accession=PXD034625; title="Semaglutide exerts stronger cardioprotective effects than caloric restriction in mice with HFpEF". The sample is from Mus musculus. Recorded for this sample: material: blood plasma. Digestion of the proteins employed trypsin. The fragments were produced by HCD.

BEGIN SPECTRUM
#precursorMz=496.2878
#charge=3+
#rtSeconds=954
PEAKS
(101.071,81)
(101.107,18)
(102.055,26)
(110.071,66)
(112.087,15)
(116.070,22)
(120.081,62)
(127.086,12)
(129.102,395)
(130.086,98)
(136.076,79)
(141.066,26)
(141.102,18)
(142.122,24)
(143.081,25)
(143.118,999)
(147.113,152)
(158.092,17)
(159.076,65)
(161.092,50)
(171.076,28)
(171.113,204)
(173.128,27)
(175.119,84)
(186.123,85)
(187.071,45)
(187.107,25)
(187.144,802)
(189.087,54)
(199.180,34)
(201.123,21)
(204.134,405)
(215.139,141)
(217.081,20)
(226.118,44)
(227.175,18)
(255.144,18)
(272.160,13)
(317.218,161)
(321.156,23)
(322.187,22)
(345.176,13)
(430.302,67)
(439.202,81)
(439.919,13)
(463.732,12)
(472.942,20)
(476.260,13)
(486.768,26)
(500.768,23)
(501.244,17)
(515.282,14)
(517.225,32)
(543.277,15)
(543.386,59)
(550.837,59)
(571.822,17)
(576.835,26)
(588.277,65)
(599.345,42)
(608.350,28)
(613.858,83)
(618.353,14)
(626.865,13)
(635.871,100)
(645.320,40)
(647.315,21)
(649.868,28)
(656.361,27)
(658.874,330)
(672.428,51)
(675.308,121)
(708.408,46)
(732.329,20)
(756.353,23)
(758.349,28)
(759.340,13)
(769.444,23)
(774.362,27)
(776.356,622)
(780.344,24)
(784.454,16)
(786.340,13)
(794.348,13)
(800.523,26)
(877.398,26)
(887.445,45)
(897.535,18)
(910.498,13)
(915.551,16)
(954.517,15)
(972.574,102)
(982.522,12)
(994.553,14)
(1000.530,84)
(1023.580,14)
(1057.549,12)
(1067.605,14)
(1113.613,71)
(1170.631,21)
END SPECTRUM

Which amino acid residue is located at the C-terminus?
It is lysine (K).

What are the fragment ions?
143.118 a2; 204.134 y2; 129.102 y1-H2O; 658.874 y12++; 171.113 b2; 317.218 y3; 147.113 y1; 972.574 y9; 130.086 y1-NH3; 186.123 y2-H2O; 430.302 y4; 543.386 y5; 550.837 y10++; 189.087 int TS[Formyl]-CO; 672.428 y6; 708.408 y13++; 599.345 y11-H2O++; 199.180 int LL-CO; 608.350 y11++; 649.868 y12-H2O++; 173.128 int VT-CO; 102.055 immonium E; 800.523 y7; 187.107 y2-NH3; 201.123 int VT; 1170.631 b11; 217.081 int TS[Formyl]; 897.535 y8-H2O; 101.107 immonium K; 227.175 int LL; 915.551 y8; 515.282 b5; 345.176 int TS[Formyl]K; 272.160 b3; 463.732 b9-H2O++; 1057.549 b10

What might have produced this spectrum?
1) AVTS[Formyl]KGDKELLIGK, probability 85%

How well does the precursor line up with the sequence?
m/z (calc) = 496.2874; error = +0.9 ppm.

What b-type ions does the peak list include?
b2, b3, b5, b10 and b11.